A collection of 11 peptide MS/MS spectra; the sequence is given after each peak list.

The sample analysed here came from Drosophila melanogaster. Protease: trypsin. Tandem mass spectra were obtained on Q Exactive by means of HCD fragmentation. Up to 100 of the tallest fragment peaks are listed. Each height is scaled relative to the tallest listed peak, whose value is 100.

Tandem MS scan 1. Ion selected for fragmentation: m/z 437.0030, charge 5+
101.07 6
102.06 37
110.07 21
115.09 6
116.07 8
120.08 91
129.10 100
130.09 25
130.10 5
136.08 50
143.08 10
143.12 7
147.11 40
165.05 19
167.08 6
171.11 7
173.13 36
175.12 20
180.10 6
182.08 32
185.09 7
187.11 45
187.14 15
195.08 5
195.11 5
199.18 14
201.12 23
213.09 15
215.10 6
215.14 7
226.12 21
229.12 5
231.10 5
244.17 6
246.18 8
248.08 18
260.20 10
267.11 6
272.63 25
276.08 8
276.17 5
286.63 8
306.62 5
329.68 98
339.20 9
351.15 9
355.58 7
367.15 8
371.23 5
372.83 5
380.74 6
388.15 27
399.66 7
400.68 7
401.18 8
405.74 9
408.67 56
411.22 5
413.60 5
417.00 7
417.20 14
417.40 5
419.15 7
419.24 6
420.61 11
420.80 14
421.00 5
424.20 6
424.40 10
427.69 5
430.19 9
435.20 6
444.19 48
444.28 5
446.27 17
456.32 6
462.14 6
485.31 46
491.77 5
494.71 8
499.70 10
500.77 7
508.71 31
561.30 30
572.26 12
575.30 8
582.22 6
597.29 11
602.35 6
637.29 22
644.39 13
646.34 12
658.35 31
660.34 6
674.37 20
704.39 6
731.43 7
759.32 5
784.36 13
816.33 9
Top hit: YRDHEDAEM[Oxidation]EEFKPQIK (very strong, 99%)
Intensity explained: 42%
Bond coverage: 11 of 16
Neutral mass: 2179.979 Da
Annotation:
101.07 → immonium Q
102.06 → immonium E
110.07 → immonium H
120.08 → immonium F
129.10 → y1-18
130.09 → y1-17
136.08 → immonium Y
147.11 → y1
260.20 → y2
286.63 → b4^2+
339.20 → internal PQI
351.15 → b5^2+
371.23 → y3-17
380.74 → y6^2+
399.66 → b6-18^2+
408.67 → b6^2+
424.20 → p-64^5+
424.40 → p-64^5+ isotope
435.20 → b3
444.19 → b7^2+
485.31 → y4
499.70 → b8-18^2+
500.77 → y8-18^2+
508.71 → b8^2+
572.26 → b4
582.22 → b9^2+
816.33 → b6

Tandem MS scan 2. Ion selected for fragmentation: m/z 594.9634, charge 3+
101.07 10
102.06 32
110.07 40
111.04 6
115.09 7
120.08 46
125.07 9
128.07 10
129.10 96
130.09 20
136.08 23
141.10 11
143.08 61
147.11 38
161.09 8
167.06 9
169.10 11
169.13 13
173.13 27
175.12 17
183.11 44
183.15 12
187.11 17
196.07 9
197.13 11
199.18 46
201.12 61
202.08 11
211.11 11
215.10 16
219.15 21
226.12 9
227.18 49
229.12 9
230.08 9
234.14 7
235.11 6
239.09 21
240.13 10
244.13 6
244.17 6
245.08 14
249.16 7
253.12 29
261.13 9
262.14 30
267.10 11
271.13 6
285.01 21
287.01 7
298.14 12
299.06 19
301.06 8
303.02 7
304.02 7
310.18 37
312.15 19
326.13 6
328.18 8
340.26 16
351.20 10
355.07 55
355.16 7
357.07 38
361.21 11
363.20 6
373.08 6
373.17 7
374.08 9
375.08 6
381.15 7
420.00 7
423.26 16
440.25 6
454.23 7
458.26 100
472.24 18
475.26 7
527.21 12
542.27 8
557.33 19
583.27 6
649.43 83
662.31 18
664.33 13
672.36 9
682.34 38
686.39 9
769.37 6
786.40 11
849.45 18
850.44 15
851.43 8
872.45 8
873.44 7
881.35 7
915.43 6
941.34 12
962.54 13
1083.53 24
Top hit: EVDEKVPAENDVPVDK (very strong, 99%)
Intensity explained: 34%
Bond coverage: 9 of 15
Neutral mass: 1781.868 Da
Annotation:
102.06 → a1
129.10 → y1-18
130.09 → y1-17
147.11 → y1
201.12 → a2
211.11 → b2-18
229.12 → b2
244.13 → y2-18
262.14 → y2
298.14 → internal PAE
312.15 → internal DVP
326.13 → b3-18
355.16 → internal DEK-18
361.21 → y3
373.17 → internal DEK
440.25 → y4-18
458.26 → y4
472.24 → internal VDEK
527.21 → internal PAEND
542.27 → y10^2+
557.33 → y5
583.27 → b5-18
672.36 → y6
682.34 → b6-18
769.37 → y7-17
786.40 → y7
1083.53 → y10

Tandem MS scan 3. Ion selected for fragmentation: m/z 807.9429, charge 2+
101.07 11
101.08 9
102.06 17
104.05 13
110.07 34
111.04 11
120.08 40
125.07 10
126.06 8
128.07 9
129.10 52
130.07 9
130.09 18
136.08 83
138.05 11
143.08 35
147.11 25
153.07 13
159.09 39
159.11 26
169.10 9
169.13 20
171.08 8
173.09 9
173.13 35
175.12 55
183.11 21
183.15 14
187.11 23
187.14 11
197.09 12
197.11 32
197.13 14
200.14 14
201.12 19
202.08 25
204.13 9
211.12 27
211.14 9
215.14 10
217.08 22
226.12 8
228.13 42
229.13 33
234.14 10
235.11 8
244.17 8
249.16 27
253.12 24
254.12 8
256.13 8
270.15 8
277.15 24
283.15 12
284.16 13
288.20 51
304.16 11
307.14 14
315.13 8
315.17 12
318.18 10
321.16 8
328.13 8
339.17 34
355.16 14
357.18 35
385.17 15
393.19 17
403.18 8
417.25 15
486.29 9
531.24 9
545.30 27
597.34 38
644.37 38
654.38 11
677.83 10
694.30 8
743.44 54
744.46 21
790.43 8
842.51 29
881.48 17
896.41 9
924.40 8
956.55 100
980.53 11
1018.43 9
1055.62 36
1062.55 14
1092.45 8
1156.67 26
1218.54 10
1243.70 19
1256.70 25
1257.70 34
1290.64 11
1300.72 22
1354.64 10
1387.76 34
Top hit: INSGSTVNVVVQLER (very strong, 99%)
Intensity explained: 28%
Bond coverage: 13 of 14
Neutral mass: 1613.871 Da
Annotation:
101.07 → immonium Q
102.06 → immonium E
175.12 → y1
200.14 → a2
228.13 → b2
304.16 → y2
315.17 → b3
355.16 → b4-17
417.25 → y3
545.30 → y4
644.37 → y5
743.44 → y6
842.51 → y7
956.55 → y8
1055.62 → y9
1156.67 → y10
1243.70 → y11
1300.72 → y12
1387.76 → y13

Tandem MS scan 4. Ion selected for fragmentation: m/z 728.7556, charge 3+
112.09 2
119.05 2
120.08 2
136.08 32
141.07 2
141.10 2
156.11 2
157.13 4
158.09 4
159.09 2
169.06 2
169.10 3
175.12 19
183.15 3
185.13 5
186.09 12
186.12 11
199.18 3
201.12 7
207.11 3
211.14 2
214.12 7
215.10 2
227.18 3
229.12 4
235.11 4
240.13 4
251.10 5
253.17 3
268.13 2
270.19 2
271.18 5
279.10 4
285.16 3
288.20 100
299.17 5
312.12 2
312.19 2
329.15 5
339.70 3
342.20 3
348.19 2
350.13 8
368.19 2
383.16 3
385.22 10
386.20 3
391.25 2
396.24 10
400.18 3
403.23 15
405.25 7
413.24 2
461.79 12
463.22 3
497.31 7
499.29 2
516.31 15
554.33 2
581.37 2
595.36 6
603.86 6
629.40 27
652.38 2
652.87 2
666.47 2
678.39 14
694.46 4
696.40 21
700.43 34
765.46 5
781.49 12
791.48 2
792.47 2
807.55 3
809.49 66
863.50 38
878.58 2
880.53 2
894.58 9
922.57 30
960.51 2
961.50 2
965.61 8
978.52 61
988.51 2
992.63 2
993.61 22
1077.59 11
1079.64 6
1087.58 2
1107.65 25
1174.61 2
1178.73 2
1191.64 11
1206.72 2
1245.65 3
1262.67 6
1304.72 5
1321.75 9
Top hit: DIRPLTLLANVDYALLDLR (strong, 90%)
Intensity explained: 92%
Bond coverage: 16 of 18
Neutral mass: 2183.245 Da
Annotation:
112.09 → immonium R-17
136.08 → immonium Y
157.13 → internal LA-28
158.09 → y1-17
175.12 → y1
183.15 → internal PL-28
185.13 → internal LA
186.09 → internal AN
186.12 → internal NV-28
199.18 → internal LL-28
201.12 → a2
207.11 → internal YA-28
211.14 → internal PL
214.12 → internal NV
215.10 → internal VD
227.18 → internal LL
229.12 → b2
235.11 → internal YA
251.10 → internal DY-28
270.19 → y2-18
271.18 → y2-17
279.10 → internal DY
285.16 → internal ANV
288.20 → y2
299.17 → internal LAN
312.19 → internal PLT
329.15 → internal NVD
339.70 → b6-18^2+
342.20 → internal LLD
350.13 → internal DYA
368.19 → b3-17
385.22 → b3
386.20 → y3-17
396.24 → b7-18^2+
400.18 → internal ANVD
403.23 → y3
405.25 → b7^2+
413.24 → internal ALLD
461.79 → b8^2+
463.22 → internal DYAL
497.31 → b9^2+
499.29 → y4-17
516.31 → y4
554.33 → b10^2+
595.36 → b5
603.86 → b11^2+
629.40 → y5
652.38 → b12-18^2+
652.87 → b12-17^2+
678.39 → b6-18
696.40 → b6
700.43 → y6
781.49 → a7
791.48 → b7-18
809.49 → b7
863.50 → y7
894.58 → a8
922.57 → b8
960.51 → y8-18
961.50 → y8-17
965.61 → a9
978.52 → y8
993.61 → b9
1077.59 → y9
1107.65 → b10
1174.61 → y10-17
1178.73 → a11
1191.64 → y10
1206.72 → b11
1245.65 → y11-17
1262.67 → y11
1304.72 → b12-17
1321.75 → b12

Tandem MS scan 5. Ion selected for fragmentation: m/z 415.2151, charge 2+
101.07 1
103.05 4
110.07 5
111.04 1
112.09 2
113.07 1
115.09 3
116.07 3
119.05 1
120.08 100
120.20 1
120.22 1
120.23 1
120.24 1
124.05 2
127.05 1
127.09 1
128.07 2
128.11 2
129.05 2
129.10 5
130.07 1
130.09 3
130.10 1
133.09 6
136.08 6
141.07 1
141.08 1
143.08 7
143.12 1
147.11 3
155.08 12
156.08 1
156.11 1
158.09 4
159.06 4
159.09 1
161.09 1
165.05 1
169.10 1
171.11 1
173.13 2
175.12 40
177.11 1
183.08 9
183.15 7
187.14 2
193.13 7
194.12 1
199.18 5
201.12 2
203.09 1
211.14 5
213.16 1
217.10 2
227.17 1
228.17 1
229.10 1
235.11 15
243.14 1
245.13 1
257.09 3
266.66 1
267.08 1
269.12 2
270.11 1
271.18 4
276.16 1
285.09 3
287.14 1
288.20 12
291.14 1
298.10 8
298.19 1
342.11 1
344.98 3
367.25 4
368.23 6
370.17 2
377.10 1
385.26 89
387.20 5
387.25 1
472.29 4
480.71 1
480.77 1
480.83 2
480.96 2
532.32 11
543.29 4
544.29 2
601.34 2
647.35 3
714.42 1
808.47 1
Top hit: [Gln->pyro-Glu]-QADFPLR (very strong, 98%)
Intensity explained: 65%
Bond coverage: 5 of 6
Neutral mass: 828.416 Da
Annotation:
101.07 → immonium Q
112.09 → immonium R-17
120.08 → immonium F
155.08 → a2
158.09 → y1-17
175.12 → y1
183.08 → b2
183.15 → internal PL-28
211.14 → internal PL
245.13 → internal FP
266.66 → y4^2+
270.11 → a3
271.18 → y2-17
288.20 → y2
298.10 → b3
367.25 → y3-18
368.23 → y3-17
385.26 → y3
532.32 → y4
647.35 → y5

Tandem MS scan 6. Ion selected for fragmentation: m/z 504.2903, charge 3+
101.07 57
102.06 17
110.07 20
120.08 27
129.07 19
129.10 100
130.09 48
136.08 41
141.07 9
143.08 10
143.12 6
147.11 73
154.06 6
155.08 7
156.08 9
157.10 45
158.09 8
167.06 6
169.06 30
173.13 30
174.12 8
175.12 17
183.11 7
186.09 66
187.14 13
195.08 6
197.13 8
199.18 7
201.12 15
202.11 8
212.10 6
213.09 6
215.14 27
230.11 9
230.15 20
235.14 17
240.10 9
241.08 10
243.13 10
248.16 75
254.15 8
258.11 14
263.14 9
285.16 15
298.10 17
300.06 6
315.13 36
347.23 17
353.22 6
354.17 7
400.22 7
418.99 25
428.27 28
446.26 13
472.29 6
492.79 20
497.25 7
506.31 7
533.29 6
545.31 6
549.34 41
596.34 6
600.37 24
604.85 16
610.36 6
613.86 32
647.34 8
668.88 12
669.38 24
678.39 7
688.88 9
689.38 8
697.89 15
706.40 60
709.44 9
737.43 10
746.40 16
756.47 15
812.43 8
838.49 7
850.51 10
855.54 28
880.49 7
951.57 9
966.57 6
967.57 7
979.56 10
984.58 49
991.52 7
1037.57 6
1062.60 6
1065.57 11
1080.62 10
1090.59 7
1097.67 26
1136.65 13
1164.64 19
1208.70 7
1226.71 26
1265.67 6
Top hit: VGQEIEVRPGVVTK (very strong, 99%)
Intensity explained: 69%
Bond coverage: 12 of 13
Neutral mass: 1509.849 Da
Annotation:
101.07 → immonium Q
102.06 → immonium E
129.10 → a2
130.09 → y1-17
147.11 → y1
155.08 → internal PG
157.10 → b2
158.09 → internal GQ-28
173.13 → internal VT-28
183.11 → internal VT-18
186.09 → internal GQ
201.12 → internal VT
215.14 → y4-17^2+
230.11 → internal QE-28
230.15 → y2-18
240.10 → internal QE-18
243.13 → internal EI
248.16 → y2
254.15 → internal PGV
258.11 → internal QE
285.16 → b3
315.13 → internal GQE
347.23 → y3
353.22 → internal PGVV
428.27 → y8^2+
492.79 → y9^2+
533.29 → b10^2+
549.34 → y10^2+
600.37 → y6
604.85 → y11-18^2+
613.86 → y11^2+
668.88 → y12-18^2+
669.38 → y12-17^2+
697.89 → y13-17^2+
706.40 → y13^2+
756.47 → y7
855.54 → y8
966.57 → y9-18
967.57 → y9-18 isotope
984.58 → y9
991.52 → b9-17
1037.57 → a10
1065.57 → b10
1097.67 → y10
1136.65 → a11
1164.64 → b11
1208.70 → y11-18
1226.71 → y11

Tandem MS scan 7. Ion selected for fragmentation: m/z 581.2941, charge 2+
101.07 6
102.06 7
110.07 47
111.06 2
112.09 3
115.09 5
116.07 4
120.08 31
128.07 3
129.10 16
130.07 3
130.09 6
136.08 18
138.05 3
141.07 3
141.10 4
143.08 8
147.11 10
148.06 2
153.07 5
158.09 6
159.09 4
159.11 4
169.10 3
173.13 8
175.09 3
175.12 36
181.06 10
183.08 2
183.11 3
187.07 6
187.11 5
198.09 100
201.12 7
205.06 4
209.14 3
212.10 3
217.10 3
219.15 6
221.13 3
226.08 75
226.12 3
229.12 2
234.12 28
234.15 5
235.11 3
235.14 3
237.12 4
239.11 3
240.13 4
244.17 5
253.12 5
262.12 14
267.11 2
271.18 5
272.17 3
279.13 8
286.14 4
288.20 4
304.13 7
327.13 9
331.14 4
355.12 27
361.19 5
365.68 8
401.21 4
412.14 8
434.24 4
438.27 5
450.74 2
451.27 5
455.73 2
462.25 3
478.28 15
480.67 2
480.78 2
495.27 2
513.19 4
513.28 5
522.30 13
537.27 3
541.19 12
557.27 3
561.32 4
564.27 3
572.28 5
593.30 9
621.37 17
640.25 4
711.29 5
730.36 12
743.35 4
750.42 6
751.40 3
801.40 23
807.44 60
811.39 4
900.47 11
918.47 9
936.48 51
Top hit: NFVAHDGFVR (very strong, 99%)
Intensity explained: 26%
Bond coverage: 6 of 9
Neutral mass: 1160.574 Da
Annotation:
110.07 → immonium H
112.09 → immonium R-17
120.08 → immonium F
158.09 → y1-17
175.12 → y1
234.12 → a2
262.12 → b2
361.19 → b3
365.68 → y6^2+
401.21 → y7^2+
450.74 → y8^2+
478.28 → y4
593.30 → y5
730.36 → y6
801.40 → y7
900.47 → y8

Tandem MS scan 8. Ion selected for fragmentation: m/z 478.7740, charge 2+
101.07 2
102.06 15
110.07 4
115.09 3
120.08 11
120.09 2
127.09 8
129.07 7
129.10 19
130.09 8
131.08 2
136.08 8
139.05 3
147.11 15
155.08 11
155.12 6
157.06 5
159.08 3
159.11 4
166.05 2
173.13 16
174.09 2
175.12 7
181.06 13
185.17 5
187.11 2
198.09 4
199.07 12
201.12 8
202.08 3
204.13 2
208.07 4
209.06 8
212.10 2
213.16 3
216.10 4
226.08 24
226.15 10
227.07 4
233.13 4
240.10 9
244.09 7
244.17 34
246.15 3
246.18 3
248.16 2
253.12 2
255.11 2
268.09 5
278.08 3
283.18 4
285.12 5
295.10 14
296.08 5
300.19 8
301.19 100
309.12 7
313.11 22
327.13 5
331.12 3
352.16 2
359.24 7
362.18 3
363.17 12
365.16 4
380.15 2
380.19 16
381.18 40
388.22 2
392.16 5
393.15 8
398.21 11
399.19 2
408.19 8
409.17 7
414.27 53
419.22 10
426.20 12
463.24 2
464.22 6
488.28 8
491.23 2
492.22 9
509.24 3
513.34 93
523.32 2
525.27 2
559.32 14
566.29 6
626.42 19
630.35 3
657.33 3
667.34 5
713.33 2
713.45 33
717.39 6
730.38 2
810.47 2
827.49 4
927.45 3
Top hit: ENSIVIGPK (very strong, 99%)
Intensity explained: 58%
Bond coverage: 8 of 8
Neutral mass: 955.533 Da
Annotation:
102.06 → a1
127.09 → internal GP-28
129.10 → y1-18
130.09 → y1-17
147.11 → y1
155.08 → internal GP
173.13 → internal SI-28
174.09 → internal NS-28
185.17 → internal IV-28
201.12 → internal SI
202.08 → internal NS
213.16 → internal IV
216.10 → a2
226.08 → b2-18
226.15 → y2-18
227.07 → b2-17
244.09 → b2
244.17 → y2
283.18 → y3-18
300.19 → internal SIV
301.19 → y3
313.11 → b3-18
331.12 → b3
414.27 → y4
426.20 → b4-18
513.34 → y5
525.27 → b5-18
626.42 → y6
713.45 → y7
810.47 → y8-17
827.49 → y8

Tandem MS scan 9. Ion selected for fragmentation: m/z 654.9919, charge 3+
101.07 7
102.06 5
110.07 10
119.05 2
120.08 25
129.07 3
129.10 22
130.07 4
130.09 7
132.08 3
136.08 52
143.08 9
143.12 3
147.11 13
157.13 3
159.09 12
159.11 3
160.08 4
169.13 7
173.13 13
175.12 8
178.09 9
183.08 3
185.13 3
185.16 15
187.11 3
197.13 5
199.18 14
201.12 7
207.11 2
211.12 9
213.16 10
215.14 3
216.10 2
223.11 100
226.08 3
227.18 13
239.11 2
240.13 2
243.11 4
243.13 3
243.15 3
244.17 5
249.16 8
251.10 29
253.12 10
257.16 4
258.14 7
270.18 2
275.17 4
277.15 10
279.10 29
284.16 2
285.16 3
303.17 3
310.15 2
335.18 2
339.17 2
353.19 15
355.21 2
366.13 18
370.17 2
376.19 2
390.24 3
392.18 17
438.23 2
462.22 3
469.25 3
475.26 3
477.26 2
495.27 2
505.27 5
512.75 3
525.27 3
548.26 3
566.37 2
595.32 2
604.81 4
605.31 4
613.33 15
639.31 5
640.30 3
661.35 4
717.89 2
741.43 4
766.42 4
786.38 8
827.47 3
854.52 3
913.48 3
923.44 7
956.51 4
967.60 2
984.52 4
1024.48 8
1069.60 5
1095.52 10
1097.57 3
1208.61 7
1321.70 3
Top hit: SYDYLLLATHFNSYQK (very strong, 99%)
Intensity explained: 65%
Bond coverage: 14 of 15
Neutral mass: 1961.954 Da
Annotation:
101.07 → immonium Q
110.07 → immonium H
120.08 → immonium F
129.10 → y1-18
130.09 → y1-17
136.08 → immonium Y
147.11 → y1
157.13 → internal LA-28
185.13 → internal LA
199.18 → internal LL-28
211.12 → internal TH-28
223.11 → a2
227.18 → internal LL
239.11 → internal TH
249.16 → internal YL-28
251.10 → b2
257.16 → y2-18
258.14 → y2-17
275.17 → y2
277.15 → internal YL
279.10 → internal YD
310.15 → internal ATH
366.13 → b3
390.24 → internal YLL
392.18 → internal DYL
438.23 → y3
462.22 → y7^2+
505.27 → internal DYLL
512.75 → y8^2+
525.27 → y4
548.26 → y9^2+
604.81 → y10^2+
605.31 → y10^2+ isotope
639.31 → y5
661.35 → y11^2+
717.89 → y12^2+
786.38 → y6
923.44 → y7
1024.48 → y8
1095.52 → y9
1208.61 → y10
1321.70 → y11

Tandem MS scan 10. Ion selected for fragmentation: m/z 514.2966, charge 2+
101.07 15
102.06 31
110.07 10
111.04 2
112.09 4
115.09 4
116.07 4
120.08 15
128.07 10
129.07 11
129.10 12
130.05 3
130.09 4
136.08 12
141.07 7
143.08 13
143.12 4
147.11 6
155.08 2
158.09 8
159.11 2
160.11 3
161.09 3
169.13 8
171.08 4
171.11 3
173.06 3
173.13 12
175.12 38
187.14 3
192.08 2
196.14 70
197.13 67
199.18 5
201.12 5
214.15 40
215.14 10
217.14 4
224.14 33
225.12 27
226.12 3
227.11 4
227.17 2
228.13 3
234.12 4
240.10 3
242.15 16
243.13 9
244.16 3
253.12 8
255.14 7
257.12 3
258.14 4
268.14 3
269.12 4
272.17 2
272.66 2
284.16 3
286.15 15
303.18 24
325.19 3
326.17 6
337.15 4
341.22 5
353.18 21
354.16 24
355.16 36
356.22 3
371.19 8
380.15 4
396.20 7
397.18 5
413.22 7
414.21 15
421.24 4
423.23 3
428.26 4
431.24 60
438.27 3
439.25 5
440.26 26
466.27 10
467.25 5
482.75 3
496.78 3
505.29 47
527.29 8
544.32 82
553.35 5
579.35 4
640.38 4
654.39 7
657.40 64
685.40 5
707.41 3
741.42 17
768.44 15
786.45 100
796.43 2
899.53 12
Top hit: QLELLQQR (very strong, 99%)
Intensity explained: 60%
Bond coverage: 7 of 7
Neutral mass: 1026.579 Da
Annotation:
101.07 → a1
102.06 → immonium E
112.09 → immonium R-17
158.09 → y1-17
175.12 → y1
199.18 → internal LL-28
214.15 → a2
215.14 → internal LE-28
224.14 → b2-18
225.12 → b2-17
227.17 → internal LL
242.15 → b2
243.13 → internal LE
257.12 → internal QQ
272.66 → y4^2+
286.15 → y2-17
303.18 → y2
353.18 → b3-18
354.16 → b3-17
356.22 → internal LEL
371.19 → b3
413.22 → y3-18
414.21 → y3-17
431.24 → y3
466.27 → b4-18
505.29 → p-18^2+
527.29 → y4-17
544.32 → y4
579.35 → b5-18
640.38 → y5-17
657.40 → y5
707.41 → b6-18
768.44 → y6-18
786.45 → y6
899.53 → y7

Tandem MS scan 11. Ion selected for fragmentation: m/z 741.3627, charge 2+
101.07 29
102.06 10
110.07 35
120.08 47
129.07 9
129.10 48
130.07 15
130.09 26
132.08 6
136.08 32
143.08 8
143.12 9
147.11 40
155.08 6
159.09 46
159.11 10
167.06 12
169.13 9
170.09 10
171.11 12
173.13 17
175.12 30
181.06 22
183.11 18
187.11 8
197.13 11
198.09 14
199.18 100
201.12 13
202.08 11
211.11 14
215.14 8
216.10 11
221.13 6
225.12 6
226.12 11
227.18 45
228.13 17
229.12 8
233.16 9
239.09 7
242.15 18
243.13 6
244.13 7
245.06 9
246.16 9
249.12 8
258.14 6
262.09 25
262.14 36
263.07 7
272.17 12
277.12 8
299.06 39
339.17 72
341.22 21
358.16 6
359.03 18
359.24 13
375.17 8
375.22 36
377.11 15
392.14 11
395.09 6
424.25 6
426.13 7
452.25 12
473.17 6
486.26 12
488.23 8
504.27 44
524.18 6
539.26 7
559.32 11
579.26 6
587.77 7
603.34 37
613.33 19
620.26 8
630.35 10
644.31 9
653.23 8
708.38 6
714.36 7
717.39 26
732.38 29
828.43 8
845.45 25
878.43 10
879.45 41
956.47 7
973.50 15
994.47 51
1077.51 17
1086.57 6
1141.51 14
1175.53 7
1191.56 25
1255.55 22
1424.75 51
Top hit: ILNM[Oxidation]DFEVELDK (very strong, 99%)
Intensity explained: 43%
Bond coverage: 10 of 11
Neutral mass: 1480.711 Da
Annotation:
102.06 → immonium E
120.08 → immonium F
129.10 → y1-18
130.09 → y1-17
147.11 → y1
199.18 → a2
227.18 → b2
244.13 → y2-18
262.14 → y2
341.22 → b3
358.16 → internal EVE
375.17 → internal LNM[Oxidation]
375.22 → y3
377.11 → internal NM[Oxidation]D
392.14 → internal DFE
424.25 → b4-64
486.26 → y4-18
504.27 → y4
524.18 → internal NM[Oxidation]DF
603.34 → y5
714.36 → y6-18
732.38 → y6
879.45 → y7
994.47 → y8
1077.51 → y9-64
1141.51 → y9
1191.56 → y10-64
1255.55 → y10